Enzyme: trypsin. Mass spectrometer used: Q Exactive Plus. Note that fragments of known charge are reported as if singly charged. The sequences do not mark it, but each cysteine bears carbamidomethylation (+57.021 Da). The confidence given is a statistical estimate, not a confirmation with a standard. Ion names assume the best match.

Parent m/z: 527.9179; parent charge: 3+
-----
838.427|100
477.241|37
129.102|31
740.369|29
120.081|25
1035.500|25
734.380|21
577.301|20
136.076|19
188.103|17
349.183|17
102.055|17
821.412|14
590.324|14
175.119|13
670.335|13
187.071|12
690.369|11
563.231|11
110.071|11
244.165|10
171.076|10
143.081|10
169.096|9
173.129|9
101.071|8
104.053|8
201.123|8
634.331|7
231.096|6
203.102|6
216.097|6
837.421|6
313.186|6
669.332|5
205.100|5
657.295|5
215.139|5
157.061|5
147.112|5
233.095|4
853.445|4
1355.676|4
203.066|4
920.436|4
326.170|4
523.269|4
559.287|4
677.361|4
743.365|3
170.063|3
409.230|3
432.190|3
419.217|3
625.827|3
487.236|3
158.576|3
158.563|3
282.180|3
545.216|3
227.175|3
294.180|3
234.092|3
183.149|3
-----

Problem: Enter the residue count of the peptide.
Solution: It has 15 residues.

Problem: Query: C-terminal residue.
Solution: Arginine (R).

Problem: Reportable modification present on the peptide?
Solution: No modifications to list.

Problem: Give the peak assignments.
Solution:
101.071: imm. Q
102.055: imm. E
104.053: imm. M
175.119: y1
234.092: a2
349.183: y3
432.190: b4
477.241: y4
545.216: b5-H2O
563.231: b5
590.324: y5
677.361: y6
734.380: y7
920.436: y9

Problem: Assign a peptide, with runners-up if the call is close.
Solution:
1. CTIGMVGEGSIQSSR	99%

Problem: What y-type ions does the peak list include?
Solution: y1, y3, y4, y5, y6, y7 and y9.

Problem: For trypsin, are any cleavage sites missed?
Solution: The peptide contains none.